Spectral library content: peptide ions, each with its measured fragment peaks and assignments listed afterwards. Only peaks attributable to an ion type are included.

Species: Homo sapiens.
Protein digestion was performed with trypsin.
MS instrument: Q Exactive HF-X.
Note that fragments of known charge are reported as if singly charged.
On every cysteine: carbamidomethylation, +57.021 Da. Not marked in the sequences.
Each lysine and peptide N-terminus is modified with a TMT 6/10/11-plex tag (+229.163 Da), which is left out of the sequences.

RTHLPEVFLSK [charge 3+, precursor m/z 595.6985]
- mz=110.07 y=549 ion=imm. H
- mz=120.08 y=128 ion=imm. F
- mz=230.17 y=1000 ion=whole tag
- mz=376.28 y=424 ion=y1
- mz=463.31 y=623 ion=y2
- mz=576.39 y=123 ion=y3
- mz=624.38 y=102 ion=b3
- mz=709.47 y=151 ion=a4
- mz=723.46 y=139 ion=y4
- mz=737.46 y=88 ion=b4
- mz=935.56 y=112 ion=a6
- mz=963.56 y=308 ion=b6
- mz=1034.63 y=89 ion=a7
- mz=1062.63 y=94 ion=b7
- mz=1785.08 y=252 ion=p
Estimated confidence: very high, 99%

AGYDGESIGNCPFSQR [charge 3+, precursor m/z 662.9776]
- mz=102.05 y=131 ion=imm. E
- mz=133.04 y=204 ion=imm. C(cam)
- mz=136.08 y=223 ion=imm. Y
- mz=175.12 y=315 ion=y1
- mz=230.17 y=1000 ion=whole tag
- mz=301.21 y=113 ion=b1
- mz=358.23 y=124 ion=b2
- mz=390.21 y=199 ion=y3
- mz=521.29 y=278 ion=b3
- mz=537.28 y=157 ion=y4
- mz=617.30 y=109 ion=y5-17
- mz=634.33 y=779 ion=y5
- mz=636.32 y=594 ion=b4
- mz=693.34 y=358 ion=b5
- mz=794.39 y=162 ion=a6
- mz=822.38 y=455 ion=b6
- mz=881.42 y=137 ion=a7
- mz=891.41 y=424 ion=b7-18
- mz=908.41 y=102 ion=y7
- mz=909.42 y=470 ion=b7
- mz=948.40 y=137 ion=y8-17
- mz=965.43 y=585 ion=y8
Estimated confidence: very high, 99%

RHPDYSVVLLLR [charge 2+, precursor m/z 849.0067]
- mz=110.07 y=191 ion=imm. H
- mz=175.12 y=839 ion=y1
- mz=230.17 y=568 ion=whole tag
- mz=271.18 y=146 ion=y2-17
- mz=386.27 y=858 ion=b1
- mz=495.34 y=104 ion=a2
- mz=506.30 y=230 ion=b2-17
- mz=523.33 y=142 ion=b2
- mz=718.38 y=138 ion=b4-17
- mz=735.41 y=722 ion=b4
- mz=962.60 y=409 ion=y8
- mz=963.61 y=483 ion=y8 iso1
- mz=985.51 y=227 ion=b6
- mz=1056.58 y=251 ion=a7
- mz=1067.55 y=137 ion=b7-17
- mz=1084.57 y=520 ion=b7
- mz=1155.65 y=203 ion=a8
- mz=1166.62 y=160 ion=b8-17
- mz=1174.68 y=743 ion=y10
- mz=1183.64 y=1000 ion=b8
- mz=1268.73 y=159 ion=a9
- mz=1279.71 y=109 ion=b9-17
- mz=1296.73 y=953 ion=b9
- mz=1409.81 y=420 ion=b10
Estimated confidence: very high, 99%

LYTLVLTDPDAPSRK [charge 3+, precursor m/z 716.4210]
- mz=136.08 y=61 ion=imm. Y
- mz=213.09 y=45 ion=int DP
- mz=230.17 y=414 ion=whole tag
- mz=284.12 y=33 ion=int PDA
- mz=315.26 y=71 ion=a1
- mz=343.25 y=160 ion=b1
- mz=376.28 y=135 ion=y1
- mz=506.32 y=127 ion=b2
- mz=602.38 y=22 ion=y3-17
- mz=607.37 y=147 ion=b3
- mz=692.45 y=27 ion=a4
- mz=699.43 y=137 ion=y4-17
- mz=702.44 y=33 ion=b4-18
- mz=720.45 y=184 ion=b4
- mz=770.47 y=72 ion=y5-17
- mz=787.50 y=1000 ion=y5
- mz=819.52 y=156 ion=b5
- mz=885.50 y=28 ion=y6-17
- mz=932.60 y=46 ion=b6
- mz=982.55 y=69 ion=y7-17
- mz=999.58 y=900 ion=y7
- mz=1148.68 y=113 ion=b8
- mz=1328.74 y=42 ion=y10
- mz=1427.80 y=22 ion=y11
- mz=2147.25 y=121 ion=p
Estimated confidence: very high, 99%